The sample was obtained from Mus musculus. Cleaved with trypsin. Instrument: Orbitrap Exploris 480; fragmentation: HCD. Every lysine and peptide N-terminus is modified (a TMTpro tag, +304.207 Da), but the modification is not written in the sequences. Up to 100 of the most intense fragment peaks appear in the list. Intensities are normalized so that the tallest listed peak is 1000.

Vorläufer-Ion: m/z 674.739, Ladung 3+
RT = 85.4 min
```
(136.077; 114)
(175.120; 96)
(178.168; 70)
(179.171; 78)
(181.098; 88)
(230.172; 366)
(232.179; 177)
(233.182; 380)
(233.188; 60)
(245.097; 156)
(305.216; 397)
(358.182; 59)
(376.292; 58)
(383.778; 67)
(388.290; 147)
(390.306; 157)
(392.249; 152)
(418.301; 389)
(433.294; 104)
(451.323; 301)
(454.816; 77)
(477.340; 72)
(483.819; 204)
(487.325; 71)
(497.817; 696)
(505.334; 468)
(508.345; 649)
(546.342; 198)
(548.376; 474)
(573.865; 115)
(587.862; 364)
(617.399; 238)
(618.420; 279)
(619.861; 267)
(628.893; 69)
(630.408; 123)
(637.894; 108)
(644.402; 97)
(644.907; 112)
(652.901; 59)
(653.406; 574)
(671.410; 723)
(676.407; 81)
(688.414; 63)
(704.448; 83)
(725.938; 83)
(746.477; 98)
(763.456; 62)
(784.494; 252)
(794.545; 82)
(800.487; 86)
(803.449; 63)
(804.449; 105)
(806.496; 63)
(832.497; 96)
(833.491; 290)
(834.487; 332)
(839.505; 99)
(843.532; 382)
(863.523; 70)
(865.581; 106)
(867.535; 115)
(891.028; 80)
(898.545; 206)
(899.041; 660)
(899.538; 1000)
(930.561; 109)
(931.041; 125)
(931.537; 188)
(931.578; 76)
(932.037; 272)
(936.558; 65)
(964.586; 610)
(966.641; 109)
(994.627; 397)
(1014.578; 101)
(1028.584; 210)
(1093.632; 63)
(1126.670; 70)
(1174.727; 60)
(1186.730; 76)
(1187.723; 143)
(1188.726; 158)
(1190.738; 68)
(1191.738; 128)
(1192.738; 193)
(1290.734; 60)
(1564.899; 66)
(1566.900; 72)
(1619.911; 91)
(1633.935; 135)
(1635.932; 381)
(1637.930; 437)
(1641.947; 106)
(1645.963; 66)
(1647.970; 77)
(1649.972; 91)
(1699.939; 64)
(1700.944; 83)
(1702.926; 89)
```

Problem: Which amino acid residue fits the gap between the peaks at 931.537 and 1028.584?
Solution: The gap amounts to 97.047; the matching residue is proline (P) at residue mass 97.053.

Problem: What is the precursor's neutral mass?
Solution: 2021.195 Da, which is the difference m/z − 1.00728 multiplied by 3.

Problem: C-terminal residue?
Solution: It is lysine (K).

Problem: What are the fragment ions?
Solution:
451.32  y1 +K
508.35  y2 +G
671.41  y3 +Y
784.49  y4 +I
931.54  y5 +M[+15.9949]
1028.58  y6 +P
794.55  b2 +GK
865.58  b3 +A
433.29  b3++
994.63  b4 +E
497.82  b4++
546.34  b5++ +P
619.86  b6++ +M[+15.9949]
676.41  b7++ +I
867.54  y5-CH4SO
964.59  y6-CH4SO
1093.63  y7-CH4SO
653.41  precursor-CH4SO+++
358.18  int. PM[+15.9949]I
136.08  immonium Y
305.22  whole tag

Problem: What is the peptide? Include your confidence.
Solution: GKAEPM[+15.9949]IYGK
Certainty: high, 99%

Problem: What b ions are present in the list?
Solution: b2, b3, b4, b5, b6 and b7.

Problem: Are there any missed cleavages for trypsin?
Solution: The peptide has 1, after K2.

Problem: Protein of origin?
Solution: G protein-regulated inducer of neurite outgrowth 1 (Gprin1, Q3UNH4), residues 136 to 145.

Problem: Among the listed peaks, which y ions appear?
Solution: y1, y2, y3, y4, y5 and y6.